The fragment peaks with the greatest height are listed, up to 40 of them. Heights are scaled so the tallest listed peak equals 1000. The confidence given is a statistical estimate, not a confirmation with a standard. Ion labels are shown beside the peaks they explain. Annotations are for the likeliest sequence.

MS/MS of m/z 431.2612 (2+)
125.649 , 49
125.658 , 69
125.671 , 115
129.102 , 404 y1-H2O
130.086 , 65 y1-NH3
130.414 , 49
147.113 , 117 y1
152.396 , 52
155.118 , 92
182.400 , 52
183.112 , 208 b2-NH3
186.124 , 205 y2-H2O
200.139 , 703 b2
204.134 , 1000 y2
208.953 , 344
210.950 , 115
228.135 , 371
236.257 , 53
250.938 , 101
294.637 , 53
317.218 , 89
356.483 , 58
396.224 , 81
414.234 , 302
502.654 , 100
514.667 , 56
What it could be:
1) KAGATTKGK	strong, 90%
Modified residues: none
Elemental formula: C36H68N12O12
Precursor mass error: -0.1 ppm
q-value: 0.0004
Measured neutral mass: 860.508 Da
Order not fixed by the main ion series: K1-A2, G3-K7

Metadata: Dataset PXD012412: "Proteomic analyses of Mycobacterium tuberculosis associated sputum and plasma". The study's record names Mycobacterium tuberculosis and Homo sapiens. Sample details: extract: FASP tryptic digest. The peptides come from proteins digested with trypsin. Instrument: Q Exactive; fragmentation: HCD.